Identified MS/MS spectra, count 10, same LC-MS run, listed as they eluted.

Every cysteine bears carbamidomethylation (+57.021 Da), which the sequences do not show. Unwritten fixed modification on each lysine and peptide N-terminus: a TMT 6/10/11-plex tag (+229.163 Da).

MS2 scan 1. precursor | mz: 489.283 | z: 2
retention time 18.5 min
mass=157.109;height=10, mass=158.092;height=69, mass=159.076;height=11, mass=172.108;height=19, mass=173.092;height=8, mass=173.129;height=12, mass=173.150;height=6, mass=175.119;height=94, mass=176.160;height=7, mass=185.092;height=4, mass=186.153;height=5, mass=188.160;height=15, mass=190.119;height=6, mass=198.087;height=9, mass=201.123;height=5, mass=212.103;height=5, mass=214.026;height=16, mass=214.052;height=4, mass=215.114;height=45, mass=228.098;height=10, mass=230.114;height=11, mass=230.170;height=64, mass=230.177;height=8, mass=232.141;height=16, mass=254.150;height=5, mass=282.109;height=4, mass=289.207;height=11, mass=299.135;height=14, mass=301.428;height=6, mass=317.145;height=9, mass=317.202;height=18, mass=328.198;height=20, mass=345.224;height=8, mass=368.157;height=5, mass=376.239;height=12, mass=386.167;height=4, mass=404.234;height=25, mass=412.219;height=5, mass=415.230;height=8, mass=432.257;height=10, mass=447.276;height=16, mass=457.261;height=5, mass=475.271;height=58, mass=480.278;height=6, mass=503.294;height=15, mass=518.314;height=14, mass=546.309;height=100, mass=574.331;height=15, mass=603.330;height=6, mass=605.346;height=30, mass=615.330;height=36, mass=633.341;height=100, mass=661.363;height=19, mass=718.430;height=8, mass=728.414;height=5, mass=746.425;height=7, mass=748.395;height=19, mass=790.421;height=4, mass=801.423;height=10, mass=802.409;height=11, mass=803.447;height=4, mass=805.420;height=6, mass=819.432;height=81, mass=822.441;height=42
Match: SSAASLGR (0.99)
Calculated mass: 976.5504 Da | Measured neutral mass: 976.551 Da | Order not shown by the fragments: none
Identified fragments: y_1 (175.12), y_2 (232.14), y_3 (345.22), y_4 (432.26), y_5 (503.29), y_6 (574.33), y_7 (661.36), b_1 (317.20), b_2 (404.23), b_3 (475.27), b_4 (546.31), b_5 (633.34), b_6 (746.43), b_7 (803.45), y_1-H2O (157.11), y_1-NH3 (158.09), y_2-NH3 (215.11), y_3-NH3 (328.20), y_4-NH3 (415.23), b_3-H2O (457.26), b_5-H2O (615.33), b_6-H2O (728.41), a_1 (289.21), a_2 (376.24), a_3 (447.28), a_4 (518.31), a_5 (605.35), a_6 (718.43), precursor-H2O²⁺ (480.28), SA internal (159.08), SL-CO internal (173.13), SL internal (201.12), SAA-H2O internal (212.10), SAA internal (230.11), SAAS internal (317.15), intact tag (230.17)

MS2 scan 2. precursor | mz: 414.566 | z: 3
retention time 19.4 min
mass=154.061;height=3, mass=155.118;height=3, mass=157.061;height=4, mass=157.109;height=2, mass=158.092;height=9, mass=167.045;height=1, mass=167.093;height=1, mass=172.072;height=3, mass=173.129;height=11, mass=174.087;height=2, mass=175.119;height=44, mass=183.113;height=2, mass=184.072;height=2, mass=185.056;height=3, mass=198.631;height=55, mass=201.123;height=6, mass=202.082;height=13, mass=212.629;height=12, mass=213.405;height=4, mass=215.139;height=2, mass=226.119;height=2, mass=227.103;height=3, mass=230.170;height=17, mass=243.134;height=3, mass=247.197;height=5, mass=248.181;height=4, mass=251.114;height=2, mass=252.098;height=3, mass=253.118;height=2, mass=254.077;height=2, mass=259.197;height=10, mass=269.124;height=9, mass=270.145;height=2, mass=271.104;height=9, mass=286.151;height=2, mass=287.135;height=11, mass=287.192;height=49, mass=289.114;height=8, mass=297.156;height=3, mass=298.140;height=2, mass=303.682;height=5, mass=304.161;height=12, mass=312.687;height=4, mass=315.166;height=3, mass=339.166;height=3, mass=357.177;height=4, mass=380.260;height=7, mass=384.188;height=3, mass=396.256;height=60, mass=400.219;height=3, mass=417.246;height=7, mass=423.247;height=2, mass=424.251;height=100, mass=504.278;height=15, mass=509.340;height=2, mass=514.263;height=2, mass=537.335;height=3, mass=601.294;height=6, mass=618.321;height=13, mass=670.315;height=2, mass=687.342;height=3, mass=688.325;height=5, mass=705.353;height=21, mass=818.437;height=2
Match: GHLSNSIER (0.99)
Calculated mass: 1240.6727 Da | Measured neutral mass: 1240.676 Da | Order not shown by the fragments: none
Identified fragments: y_1 (175.12), y_2 (304.16), y_3 (417.25), y_4 (504.28), y_5 (618.32), y_6 (705.35), y_7 (818.44), b_1 (287.19), b_2 (424.25), b_2²⁺ (212.63), b_3 (537.34), b_4²⁺ (312.69), y_1-H2O (157.11), y_1-NH3 (158.09), y_2-H2O (286.15), y_2-NH3 (287.14), y_3-NH3 (400.22), y_5-NH3 (601.29), y_6-H2O (687.34), y_6-NH3 (688.33), b_4-H2O²⁺ (303.68), a_1 (259.20), a_2 (396.26), a_3 (509.34), LS-CO internal (173.13), SN-CO internal (174.09), LS-H2O internal (183.11), SN-H2O internal (184.07), LS internal (201.12), SN internal (202.08), IE-CO internal (215.14), IE internal (243.13), SNS-H2O internal (271.10), SNS internal (289.11), LSN-H2O internal (297.16), LSN internal (315.17), intact tag (230.17)

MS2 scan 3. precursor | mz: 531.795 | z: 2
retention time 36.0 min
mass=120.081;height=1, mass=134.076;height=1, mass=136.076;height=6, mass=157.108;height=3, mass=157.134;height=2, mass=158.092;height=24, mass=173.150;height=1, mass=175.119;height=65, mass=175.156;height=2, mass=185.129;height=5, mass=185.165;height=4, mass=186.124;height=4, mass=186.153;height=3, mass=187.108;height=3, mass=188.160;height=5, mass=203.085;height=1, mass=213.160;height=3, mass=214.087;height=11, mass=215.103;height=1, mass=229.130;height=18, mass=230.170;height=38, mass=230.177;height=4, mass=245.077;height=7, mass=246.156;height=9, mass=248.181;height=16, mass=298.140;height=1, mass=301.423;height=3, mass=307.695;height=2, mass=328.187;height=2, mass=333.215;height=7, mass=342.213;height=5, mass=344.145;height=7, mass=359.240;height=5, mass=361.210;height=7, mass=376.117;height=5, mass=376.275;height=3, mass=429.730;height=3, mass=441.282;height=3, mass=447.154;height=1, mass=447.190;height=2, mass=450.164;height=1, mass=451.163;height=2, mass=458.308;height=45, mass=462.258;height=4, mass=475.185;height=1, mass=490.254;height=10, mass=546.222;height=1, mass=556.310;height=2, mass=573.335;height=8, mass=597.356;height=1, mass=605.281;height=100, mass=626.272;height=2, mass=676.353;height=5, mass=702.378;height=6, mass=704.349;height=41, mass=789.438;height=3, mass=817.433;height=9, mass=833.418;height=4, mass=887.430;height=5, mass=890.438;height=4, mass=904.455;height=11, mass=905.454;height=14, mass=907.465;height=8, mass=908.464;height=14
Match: MEDVIAR (0.99)
Calculated mass: 1061.5742 Da | Measured neutral mass: 1061.575 Da | Order not shown by the fragments: none
Identified fragments: y_1 (175.12), y_2 (246.16), y_3 (359.24), y_4 (458.31), y_5 (573.34), y_6 (702.38), b_1 (361.21), b_2 (490.25), b_3 (605.28), b_4 (704.35), b_5 (817.43), y_1-H2O (157.11), y_1-NH3 (158.09), y_2-NH3 (229.13), y_3-NH3 (342.21), y_4-NH3 (441.28), y_5-NH3 (556.31), a_1 (333.22), a_2 (462.26), a_4 (676.35), a_5 (789.44), IA-CO internal (157.13), IA internal (185.13), VI-CO internal (185.17), DV-CO internal (187.11), VI internal (213.16), DV internal (215.10), ED internal (245.08), DVI internal (328.19), EDV internal (344.15), intact tag (230.17)

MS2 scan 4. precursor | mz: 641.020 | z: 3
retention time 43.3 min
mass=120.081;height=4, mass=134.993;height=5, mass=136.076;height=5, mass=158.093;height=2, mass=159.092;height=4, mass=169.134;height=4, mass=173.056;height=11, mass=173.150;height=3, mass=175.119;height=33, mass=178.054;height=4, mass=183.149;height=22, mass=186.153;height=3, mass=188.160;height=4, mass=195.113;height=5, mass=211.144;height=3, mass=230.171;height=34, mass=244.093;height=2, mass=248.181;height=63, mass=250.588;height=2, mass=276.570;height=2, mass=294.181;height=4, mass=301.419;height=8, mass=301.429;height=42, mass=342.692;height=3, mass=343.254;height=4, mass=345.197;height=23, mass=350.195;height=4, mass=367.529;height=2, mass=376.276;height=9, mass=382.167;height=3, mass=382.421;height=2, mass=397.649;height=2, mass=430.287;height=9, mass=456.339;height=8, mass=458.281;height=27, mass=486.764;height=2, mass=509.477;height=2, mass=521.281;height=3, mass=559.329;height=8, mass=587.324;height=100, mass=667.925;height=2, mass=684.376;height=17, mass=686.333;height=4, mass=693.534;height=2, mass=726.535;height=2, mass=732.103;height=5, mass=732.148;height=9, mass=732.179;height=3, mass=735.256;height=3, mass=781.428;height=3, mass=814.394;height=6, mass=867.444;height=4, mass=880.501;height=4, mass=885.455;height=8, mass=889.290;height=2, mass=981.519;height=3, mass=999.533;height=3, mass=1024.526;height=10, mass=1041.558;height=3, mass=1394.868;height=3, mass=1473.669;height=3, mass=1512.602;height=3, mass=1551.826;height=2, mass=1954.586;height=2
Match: DIEPPVPIQGNSNRR (0.99)
Calculated mass: 1920.0380 Da | Measured neutral mass: 1920.038 Da | Order not shown by the fragments: P7-R14
Identified fragments: y_1 (175.12), y_9 (1041.56), y_9²⁺ (521.28), b_1 (345.20), b_2 (458.28), b_3 (587.32), b_4 (684.38), b_5 (781.43), b_6 (880.50), y_1-NH3 (158.09), y_6-NH3 (686.33), y_7-NH3 (814.39), y_9-NH3 (1024.53), a_2 (430.29), a_3 (559.33), PI-CO internal (183.15), PP internal (195.11), PI internal (211.14), PPV internal (294.18), intact tag (230.17)

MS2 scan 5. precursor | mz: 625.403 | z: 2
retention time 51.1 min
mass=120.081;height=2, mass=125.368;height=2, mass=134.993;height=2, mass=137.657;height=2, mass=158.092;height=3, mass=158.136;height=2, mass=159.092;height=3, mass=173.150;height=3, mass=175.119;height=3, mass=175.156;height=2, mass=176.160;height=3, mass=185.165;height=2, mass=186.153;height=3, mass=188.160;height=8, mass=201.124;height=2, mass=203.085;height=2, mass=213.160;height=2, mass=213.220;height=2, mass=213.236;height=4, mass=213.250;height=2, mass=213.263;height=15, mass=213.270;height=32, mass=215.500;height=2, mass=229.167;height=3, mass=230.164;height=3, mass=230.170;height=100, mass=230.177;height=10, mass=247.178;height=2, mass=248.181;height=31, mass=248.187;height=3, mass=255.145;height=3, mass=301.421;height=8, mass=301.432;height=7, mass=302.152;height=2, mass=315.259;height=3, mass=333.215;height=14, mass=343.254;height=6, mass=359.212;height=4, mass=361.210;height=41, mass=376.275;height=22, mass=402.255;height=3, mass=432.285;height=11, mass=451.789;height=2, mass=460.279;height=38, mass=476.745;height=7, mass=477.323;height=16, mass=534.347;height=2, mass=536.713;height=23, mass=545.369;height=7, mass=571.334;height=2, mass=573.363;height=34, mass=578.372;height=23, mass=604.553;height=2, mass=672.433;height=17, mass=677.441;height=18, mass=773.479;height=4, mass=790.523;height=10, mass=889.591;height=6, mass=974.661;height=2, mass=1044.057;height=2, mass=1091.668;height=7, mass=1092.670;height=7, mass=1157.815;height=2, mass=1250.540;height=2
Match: MVIVTTK (0.99)
Calculated mass: 1248.7881 Da | Measured neutral mass: 1248.791 Da | Order not shown by the fragments: none
Identified fragments: y_1 (376.28), y_2 (477.32), y_3 (578.37), y_4 (677.44), y_5 (790.52), y_6 (889.59), b_1 (361.21), b_2 (460.28), b_3 (573.36), b_4 (672.43), b_5 (773.48), a_1 (333.22), a_2 (432.29), a_3 (545.37), VI-CO internal (185.17), VT internal (201.12), VI internal (213.16), intact tag (230.17)

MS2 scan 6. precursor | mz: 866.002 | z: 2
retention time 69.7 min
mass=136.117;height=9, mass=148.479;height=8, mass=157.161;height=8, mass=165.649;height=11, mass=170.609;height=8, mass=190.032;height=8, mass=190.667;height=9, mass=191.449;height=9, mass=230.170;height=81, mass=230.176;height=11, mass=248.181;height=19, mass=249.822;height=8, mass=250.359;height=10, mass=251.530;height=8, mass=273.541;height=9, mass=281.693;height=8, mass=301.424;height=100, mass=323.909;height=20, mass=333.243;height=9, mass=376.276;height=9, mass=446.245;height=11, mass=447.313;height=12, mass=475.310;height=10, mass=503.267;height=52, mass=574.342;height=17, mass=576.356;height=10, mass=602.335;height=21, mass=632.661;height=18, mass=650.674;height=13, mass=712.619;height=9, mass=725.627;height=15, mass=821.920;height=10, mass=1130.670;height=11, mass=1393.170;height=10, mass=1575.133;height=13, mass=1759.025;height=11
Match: SEGVPTILEEAK (0.99)
Calculated mass: 1729.9868 Da | Measured neutral mass: 1729.989 Da | Order not shown by the fragments: S1-E2, P5-E9
Identified fragments: y_1 (376.28), y_2 (447.31), y_3 (576.36), b_2 (446.25), b_3 (503.27), b_4 (602.34), a_4 (574.34), intact tag (230.17)

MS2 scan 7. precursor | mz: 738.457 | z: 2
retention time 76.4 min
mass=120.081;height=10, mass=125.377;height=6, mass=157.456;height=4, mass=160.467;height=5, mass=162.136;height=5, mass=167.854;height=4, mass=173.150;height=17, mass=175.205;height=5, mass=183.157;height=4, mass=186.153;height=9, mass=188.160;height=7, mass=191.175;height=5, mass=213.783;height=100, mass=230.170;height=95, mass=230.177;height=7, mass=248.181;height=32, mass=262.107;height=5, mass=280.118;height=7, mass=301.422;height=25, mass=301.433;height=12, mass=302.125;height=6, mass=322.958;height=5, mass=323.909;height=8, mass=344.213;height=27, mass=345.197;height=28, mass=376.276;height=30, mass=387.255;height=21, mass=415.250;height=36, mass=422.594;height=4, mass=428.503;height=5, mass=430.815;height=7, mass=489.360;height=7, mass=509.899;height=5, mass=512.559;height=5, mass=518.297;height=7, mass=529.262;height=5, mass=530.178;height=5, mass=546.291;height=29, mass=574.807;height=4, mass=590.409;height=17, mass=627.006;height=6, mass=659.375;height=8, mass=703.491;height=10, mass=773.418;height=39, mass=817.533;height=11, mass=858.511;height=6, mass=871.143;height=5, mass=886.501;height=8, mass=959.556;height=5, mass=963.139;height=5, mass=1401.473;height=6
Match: NAMLNITLK (0.99)
Calculated mass: 1474.8947 Da | Measured neutral mass: 1474.899 Da | Order not shown by the fragments: none
Identified fragments: y_1 (376.28), y_2 (489.36), y_3 (590.41), y_4 (703.49), y_5 (817.53), b_1 (344.21), b_2 (415.25), b_3 (546.29), b_4 (659.38), b_5 (773.42), b_6 (886.50), b_3-NH3 (529.26), a_2 (387.26), a_3 (518.30), a_6 (858.51), intact tag (230.17)

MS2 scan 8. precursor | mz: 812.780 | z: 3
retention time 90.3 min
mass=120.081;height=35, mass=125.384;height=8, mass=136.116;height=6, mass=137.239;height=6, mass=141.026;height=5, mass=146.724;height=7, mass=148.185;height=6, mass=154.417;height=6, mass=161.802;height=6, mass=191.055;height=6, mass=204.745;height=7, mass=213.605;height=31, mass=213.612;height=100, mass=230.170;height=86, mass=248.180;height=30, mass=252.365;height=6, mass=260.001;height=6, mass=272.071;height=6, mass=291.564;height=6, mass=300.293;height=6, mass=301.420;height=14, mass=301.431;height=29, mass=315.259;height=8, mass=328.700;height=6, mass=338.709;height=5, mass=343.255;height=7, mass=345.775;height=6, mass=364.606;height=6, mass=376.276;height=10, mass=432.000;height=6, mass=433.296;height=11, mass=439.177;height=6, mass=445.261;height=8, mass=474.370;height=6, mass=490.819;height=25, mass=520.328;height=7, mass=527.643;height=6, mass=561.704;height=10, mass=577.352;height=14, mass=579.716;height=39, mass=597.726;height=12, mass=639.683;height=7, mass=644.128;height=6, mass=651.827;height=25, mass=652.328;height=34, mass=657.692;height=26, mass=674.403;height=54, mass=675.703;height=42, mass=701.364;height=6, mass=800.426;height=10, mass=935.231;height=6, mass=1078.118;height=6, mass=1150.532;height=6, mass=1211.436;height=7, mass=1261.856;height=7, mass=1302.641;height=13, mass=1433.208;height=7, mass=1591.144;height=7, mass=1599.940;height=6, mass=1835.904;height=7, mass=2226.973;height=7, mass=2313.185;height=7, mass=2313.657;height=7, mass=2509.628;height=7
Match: GTGPRPNMFDVLTFPGSGK (0.90)
Calculated mass: 2435.3037 Da | Measured neutral mass: 2435.318 Da | Order not shown by the fragments: G1-G3, P4-D10, L12-F14
Identified fragments: y_1 (376.28), y_2 (433.30), y_3 (520.33), y_4 (577.35), y_5 (674.40), b_3 (445.26), b_10 (1302.64), b_10²⁺ (651.83), b_11²⁺ (701.36), y_5-H2O²⁺ (328.70), imm F (120.08), intact tag (230.17), b_10²⁺ 13C (652.33)

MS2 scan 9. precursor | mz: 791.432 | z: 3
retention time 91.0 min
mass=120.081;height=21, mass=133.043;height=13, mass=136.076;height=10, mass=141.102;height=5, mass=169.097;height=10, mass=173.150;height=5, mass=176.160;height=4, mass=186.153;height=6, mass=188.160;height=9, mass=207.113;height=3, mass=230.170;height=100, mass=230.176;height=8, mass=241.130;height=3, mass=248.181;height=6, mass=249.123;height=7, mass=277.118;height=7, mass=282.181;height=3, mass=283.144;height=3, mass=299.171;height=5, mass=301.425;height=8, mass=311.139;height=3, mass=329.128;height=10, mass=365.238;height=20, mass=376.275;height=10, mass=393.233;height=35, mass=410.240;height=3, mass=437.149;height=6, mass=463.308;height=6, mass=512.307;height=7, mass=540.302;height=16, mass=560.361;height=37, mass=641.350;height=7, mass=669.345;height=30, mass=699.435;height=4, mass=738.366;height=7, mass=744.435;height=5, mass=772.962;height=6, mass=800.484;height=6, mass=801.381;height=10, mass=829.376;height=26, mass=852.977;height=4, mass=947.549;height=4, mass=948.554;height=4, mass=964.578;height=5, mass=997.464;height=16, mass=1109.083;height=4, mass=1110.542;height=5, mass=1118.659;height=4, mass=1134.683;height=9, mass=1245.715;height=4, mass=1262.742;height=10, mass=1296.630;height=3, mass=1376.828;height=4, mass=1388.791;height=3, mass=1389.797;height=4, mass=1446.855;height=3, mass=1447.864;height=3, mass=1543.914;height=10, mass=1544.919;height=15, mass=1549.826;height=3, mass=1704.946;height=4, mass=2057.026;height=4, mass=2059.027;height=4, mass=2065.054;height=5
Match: YFECPALQGIFTRPSK (0.99)
Calculated mass: 2371.2764 Da | Measured neutral mass: 2371.274 Da | Order not shown by the fragments: G9-I10, F11-R13
Identified fragments: y_1 (376.28), y_2 (463.31), y_3 (560.36), y_6 (964.58), y_8 (1134.68), y_9 (1262.74), y_11 (1446.86), y_12 (1543.91), b_1 (393.23), b_2 (540.30), b_3 (669.35), b_4 (829.38), b_6 (997.46), b_7 (1110.54), y_4-NH3 (699.44), y_5-NH3 (800.48), y_6-NH3 (947.55), y_9-NH3 (1245.72), a_1 (365.24), a_2 (512.31), a_3 (641.35), a_4 (801.38), PA-CO internal (141.10), PA internal (169.10), FT internal (249.12), FE internal (277.12), PAL internal (282.18), LQG internal (299.17), CPA internal (329.13), PALQ internal (410.24), FEC internal (437.15), imm F (120.08), imm C(cam) (133.04), imm Y (136.08), intact tag (230.17), y_6-NH3 13C (948.55), y_11 13C (1447.86), y_12 13C (1544.92)

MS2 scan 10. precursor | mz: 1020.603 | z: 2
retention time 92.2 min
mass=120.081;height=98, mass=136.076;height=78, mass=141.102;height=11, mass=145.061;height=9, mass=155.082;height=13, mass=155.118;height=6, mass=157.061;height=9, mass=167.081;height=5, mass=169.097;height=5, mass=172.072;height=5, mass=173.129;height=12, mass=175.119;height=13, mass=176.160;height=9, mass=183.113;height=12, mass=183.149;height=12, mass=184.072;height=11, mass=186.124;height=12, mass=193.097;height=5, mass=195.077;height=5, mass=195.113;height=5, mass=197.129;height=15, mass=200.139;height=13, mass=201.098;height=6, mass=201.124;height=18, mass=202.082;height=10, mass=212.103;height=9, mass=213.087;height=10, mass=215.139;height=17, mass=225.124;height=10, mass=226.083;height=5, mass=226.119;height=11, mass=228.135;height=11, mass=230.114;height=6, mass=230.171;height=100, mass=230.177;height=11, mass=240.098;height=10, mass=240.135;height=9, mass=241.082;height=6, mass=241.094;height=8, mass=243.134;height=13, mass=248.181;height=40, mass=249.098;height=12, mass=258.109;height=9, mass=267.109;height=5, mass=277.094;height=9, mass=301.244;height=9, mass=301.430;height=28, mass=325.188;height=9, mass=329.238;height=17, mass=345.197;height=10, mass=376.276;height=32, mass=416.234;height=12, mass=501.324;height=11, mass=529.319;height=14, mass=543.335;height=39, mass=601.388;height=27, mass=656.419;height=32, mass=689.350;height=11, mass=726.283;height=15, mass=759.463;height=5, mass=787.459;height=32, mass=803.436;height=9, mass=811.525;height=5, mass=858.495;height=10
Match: DALCLINSIPLPQK (0.90)
Calculated mass: 2039.1855 Da | Measured neutral mass: 2039.191 Da | Order not shown by the fragments: L5-I9, P10-L11, P12-Q13
Identified fragments: y_1 (376.28), y_3 (601.39), y_5 (811.53), b_1 (345.20), b_2 (416.23), b_3 (529.32), b_4 (689.35), a_3 (501.32), intact tag (230.17)

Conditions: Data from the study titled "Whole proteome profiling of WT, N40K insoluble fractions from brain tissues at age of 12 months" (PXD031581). Species sampled: Mus musculus. Sample details: run type: fraction series; material: hippocampus; time: 12 months of age; extract: RIPA-insoluble fraction (8 M urea, 2% SDS); tmt mix: wild type and N40K transgenic; fraction: 34. The proteins had been digested by trypsin. The measurements used Q Exactive HF as the mass spectrometer and HCD for fragmentation.